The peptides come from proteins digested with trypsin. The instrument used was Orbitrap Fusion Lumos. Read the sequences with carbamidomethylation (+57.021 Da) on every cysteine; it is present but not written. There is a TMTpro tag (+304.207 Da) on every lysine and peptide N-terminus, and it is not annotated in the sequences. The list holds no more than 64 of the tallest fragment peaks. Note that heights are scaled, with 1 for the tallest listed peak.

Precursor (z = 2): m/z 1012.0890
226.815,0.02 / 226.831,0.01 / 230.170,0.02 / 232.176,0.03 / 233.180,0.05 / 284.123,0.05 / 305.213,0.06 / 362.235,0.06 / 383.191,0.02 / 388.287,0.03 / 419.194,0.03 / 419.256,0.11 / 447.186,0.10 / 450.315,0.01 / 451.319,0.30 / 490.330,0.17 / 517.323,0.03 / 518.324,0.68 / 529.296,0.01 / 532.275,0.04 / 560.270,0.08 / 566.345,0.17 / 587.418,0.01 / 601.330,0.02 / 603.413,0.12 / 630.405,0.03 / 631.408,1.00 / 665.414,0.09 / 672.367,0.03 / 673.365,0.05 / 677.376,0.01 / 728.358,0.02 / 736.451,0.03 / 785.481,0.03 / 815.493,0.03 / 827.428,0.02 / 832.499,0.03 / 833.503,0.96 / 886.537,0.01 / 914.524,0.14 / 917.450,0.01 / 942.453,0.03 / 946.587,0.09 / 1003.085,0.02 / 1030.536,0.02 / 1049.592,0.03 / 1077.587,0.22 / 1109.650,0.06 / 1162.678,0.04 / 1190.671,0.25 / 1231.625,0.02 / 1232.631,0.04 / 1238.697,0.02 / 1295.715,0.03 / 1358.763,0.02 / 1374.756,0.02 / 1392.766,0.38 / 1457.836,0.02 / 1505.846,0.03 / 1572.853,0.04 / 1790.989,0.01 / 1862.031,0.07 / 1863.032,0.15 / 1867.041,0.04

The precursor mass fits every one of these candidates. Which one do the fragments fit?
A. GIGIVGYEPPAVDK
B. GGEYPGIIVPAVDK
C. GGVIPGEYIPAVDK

Answer: C (GGVIPGEYIPAVDK). b and y ions that find a matching peak: 10 for A, 11 for B and 22 for C.

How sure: 0.99
Peak identities: 284.123 (internal PGE) | 305.213 (whole tag) | 362.235 (b1) | 383.191 (internal PAVD) | 419.256 (b2) | 447.186 (internal PGEY) | 451.319 (y1) | 490.330 (a3) | 518.324 (b3) | 560.270 (internal PGEYI) | 566.345 (y2) | 603.413 (a4) | 631.408 (b4) | 665.414 (y3) | 736.451 (y4) | 785.481 (b6) | 815.493 (y5-H2O) | 833.503 (y5) | 914.524 (b7) | 946.587 (y6) | 1003.085 (parent-H2O(2+)) | 1049.592 (a8) | 1077.587 (b8) | 1109.650 (y7) | 1162.678 (a9) | 1190.671 (b9) | 1238.697 (y8) | 1295.715 (y9) | 1358.763 (b11) | 1374.756 (y10-H2O) | 1392.766 (y10) | 1457.836 (b12) | 1505.846 (y11) | 1572.853 (b13)